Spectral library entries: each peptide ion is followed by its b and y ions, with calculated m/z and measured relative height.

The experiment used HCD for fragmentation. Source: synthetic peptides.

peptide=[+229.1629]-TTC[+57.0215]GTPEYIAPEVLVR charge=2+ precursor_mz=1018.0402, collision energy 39
175.119 972 y1
274.187 108 y2
331.218 567 b1
387.271 135 y3
432.266 351 b2
486.340 594 y4
592.296 297 b3
649.318 567 b4
712.435 459 y6
750.365 972 b5
783.472 405 y7
896.556 162 y8
976.461 486 b7
1059.620 405 y9
1139.524 513 b8
1188.662 81 y10
1252.608 297 b9
1285.715 999 y11
1323.645 297 b10
1386.763 81 y12
1443.784 162 y13
1603.815 108 y14
1704.863 81 y15

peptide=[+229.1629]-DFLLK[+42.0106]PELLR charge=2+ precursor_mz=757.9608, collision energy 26
175.119 390 y1
345.197 509 b1
401.287 470 y3
444.773 150 b5(2+)
492.266 310 b2
605.350 280 b3
627.382 609 y5
718.434 350 b4
797.488 400 y6
888.539 999 b5
910.572 260 y7
1023.656 210 y8
1114.635 340 b7
1170.724 310 y9
1340.803 270 b9

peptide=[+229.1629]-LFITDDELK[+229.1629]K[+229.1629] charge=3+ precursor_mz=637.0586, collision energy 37
343.254 659 b1
367.270 90 y2(2+)
376.276 330 y1
423.812 350 y3(2+)
488.334 999 y4(2+)
490.323 549 b2
545.847 829 y5(2+)
603.407 280 b3
653.885 350 y7(2+)
704.454 90 b4
710.427 350 y8(2+)
733.534 110 y2
767.450 110 b9(2+)
783.961 779 y9(2+)
819.481 440 b5
846.618 60 y3
934.508 470 b6
975.660 50 y4
1063.551 160 b7
1090.687 50 y5
1176.635 60 b8
1205.714 90 y6
1306.762 150 y7

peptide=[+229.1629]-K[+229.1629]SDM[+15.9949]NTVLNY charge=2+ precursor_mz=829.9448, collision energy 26
182.081 10 y1
296.124 90 y2
409.208 50 y3
508.277 10 y4
525.786 40 b5(2+)
576.310 360 b6(2+)
587.428 40 b1
625.844 909 b7(2+)
682.386 999 b8(2+)
739.408 799 b9(2+)
870.403 20 y7
1050.565 20 b5
1151.613 40 b6
1250.682 90 b7
1363.766 60 b8

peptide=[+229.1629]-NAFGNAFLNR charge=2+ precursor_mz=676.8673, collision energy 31
175.119 470 y1
289.162 70 y2
344.213 420 b1
402.246 70 y3
415.250 360 b2
549.314 80 y4
562.319 300 b3
619.340 150 b4
620.352 110 y5
733.383 480 b5
734.394 150 y6
791.416 400 y7
804.420 999 b6
938.484 589 y8
951.489 849 b7
1009.521 579 y9
1064.573 330 b8
1178.616 420 b9

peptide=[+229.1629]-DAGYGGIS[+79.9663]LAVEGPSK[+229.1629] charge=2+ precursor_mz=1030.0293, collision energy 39
345.197 549 b1
376.276 999 y1
416.234 170 b2
463.308 100 y2
473.256 180 b3
560.361 240 y3
617.382 669 y4
636.319 220 b4
693.341 160 b5
746.425 220 y5
750.362 290 b6
845.493 130 y6
863.446 90 b7
916.530 140 y7

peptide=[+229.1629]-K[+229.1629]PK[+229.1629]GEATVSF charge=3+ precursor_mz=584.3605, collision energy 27
166.086 239 y1
253.118 507 y2
294.218 179 b1(2+)
352.187 15 y3
521.373 45 b3(2+)
582.827 45 y9(2+)
587.428 75 b1
614.405 104 b5(2+)
649.924 134 b6(2+)
700.447 656 b7(2+)
749.982 999 b8(2+)
793.498 447 b9(2+)
1164.646 104 y9

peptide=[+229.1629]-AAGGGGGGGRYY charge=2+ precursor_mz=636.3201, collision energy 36
182.081 140 y1
301.207 819 b1
345.145 300 y2
372.244 400 b2
429.266 160 b3
464.252 999 b10(2+)
486.287 150 b4
501.246 30 y3
543.309 170 b5
545.783 110 b11(2+)
558.267 20 y4
600.330 210 b6
615.289 30 y5
657.352 210 b7
672.310 30 y6
714.373 170 b8
729.331 40 y7
771.395 180 b9
786.353 60 y8
843.374 80 y9
900.396 280 y10
971.433 430 y11

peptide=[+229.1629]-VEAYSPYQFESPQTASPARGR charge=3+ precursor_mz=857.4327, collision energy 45
175.119 190 y1
232.140 110 y2
278.669 40 y5(2+)
322.185 30 y6(2+)
329.239 310 b1
357.704 20 y7(2+)
388.242 20 y3
458.281 709 b2
459.279 100 y4
520.783 70 y10(2+)
529.318 929 b3
556.331 70 y5
564.299 30 y11(2+)
643.363 30 y6
692.382 819 b4
714.401 60 y7
779.414 999 b5
815.448 50 y8
876.466 50 b6
896.442 30 y16(2+)
943.507 20 y9
1039.530 150 b7
1040.560 120 y10
1127.592 30 y11
1167.588 70 b8
1256.634 20 y12

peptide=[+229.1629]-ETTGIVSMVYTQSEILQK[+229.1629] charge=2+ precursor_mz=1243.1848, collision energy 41
359.213 599 b1
376.276 539 y1
460.260 310 b2
504.334 300 y2
561.308 270 b3
617.418 260 y3
618.330 999 b4
731.414 829 b5
830.482 390 b6
859.545 60 y5
917.514 410 b7
946.577 70 y6
1048.555 140 b8
1147.623 150 b9